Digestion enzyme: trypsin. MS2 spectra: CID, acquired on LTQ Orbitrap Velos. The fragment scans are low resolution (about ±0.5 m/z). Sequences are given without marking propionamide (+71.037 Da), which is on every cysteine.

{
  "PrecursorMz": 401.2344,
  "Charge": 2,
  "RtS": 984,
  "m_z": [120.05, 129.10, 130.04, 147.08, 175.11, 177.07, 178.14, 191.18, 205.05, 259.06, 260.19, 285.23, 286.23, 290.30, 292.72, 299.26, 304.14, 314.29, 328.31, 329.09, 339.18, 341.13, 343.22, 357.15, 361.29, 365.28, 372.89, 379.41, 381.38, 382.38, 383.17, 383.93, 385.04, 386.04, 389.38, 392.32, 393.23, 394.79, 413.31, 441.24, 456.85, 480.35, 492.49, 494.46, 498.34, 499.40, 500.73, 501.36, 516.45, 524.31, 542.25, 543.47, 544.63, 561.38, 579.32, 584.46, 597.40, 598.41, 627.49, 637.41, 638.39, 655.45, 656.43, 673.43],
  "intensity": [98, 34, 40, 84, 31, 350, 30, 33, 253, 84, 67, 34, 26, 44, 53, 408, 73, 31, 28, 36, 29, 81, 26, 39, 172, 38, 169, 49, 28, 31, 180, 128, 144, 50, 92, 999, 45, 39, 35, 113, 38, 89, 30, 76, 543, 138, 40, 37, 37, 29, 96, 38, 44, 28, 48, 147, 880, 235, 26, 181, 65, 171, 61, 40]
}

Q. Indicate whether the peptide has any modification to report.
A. No, none.

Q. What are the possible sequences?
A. GFVHTIK
ID confidence: 0.99
Competing matches: none close

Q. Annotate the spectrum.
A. 147.08 y(1)+; 260.19 y(2)+; 361.29 y(3)+; 498.34 y(4)+; 597.40 y(5)+; 299.26 y(5)++; 372.89 y(6)++; 205.05 b(2)+; 304.14 b(3)+; 441.24 b(4)+; 542.25 b(5)+; 655.45 b(6)+; 129.10 y(1)-H2O+; 343.22 y(3)-H2O+; 480.35 y(4)-H2O+; 524.31 b(5)-H2O+; 637.41 b(6)-H2O+; 177.07 a(2)+; 392.32 precursor-H2O++; 120.05 imm F; 499.40 y(4)+ isotope; 598.41 y(5)+ isotope; 638.39 b(6)-H2O+ isotope; 656.43 b(6)+ isotope

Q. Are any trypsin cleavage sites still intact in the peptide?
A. Zero.